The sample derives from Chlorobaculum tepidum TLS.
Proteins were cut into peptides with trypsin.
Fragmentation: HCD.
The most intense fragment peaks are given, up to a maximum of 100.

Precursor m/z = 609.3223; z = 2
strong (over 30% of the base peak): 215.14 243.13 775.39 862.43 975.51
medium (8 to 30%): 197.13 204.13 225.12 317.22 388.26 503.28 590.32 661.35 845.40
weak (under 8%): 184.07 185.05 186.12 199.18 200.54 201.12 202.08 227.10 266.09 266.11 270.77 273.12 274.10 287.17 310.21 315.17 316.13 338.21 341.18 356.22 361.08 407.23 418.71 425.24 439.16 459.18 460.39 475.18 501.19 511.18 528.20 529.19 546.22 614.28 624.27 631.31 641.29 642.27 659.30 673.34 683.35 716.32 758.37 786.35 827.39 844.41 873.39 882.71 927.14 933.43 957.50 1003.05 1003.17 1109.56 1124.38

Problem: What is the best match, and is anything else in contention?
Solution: ELISNASDALGK [99%]

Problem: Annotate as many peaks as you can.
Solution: {"y9": 862.43, "a2": 215.14, "b2": 243.13, "y10": 975.51, "y8": 775.39, "y7": 661.35, "y2": 204.13, "y6": 590.32, "y3": 317.22, "y4": 388.26, "b2-18": 225.12, "y5": 503.28, "y9-17": 845.40, "ASD internal": 274.10, "b3-18": 338.21, "SN internal": 202.08, "IS internal": 201.12, "y9-18": 844.41, "SNA internal": 273.12, "b3": 356.22, "y10-18": 957.50, "b4-18": 425.24, "y8-17": 758.37, "y2-18": 186.12, "ISN internal": 315.17, "SN-18 internal": 184.07}

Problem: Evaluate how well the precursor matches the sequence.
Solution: Calc. m/z 609.3222, error +0.1 ppm.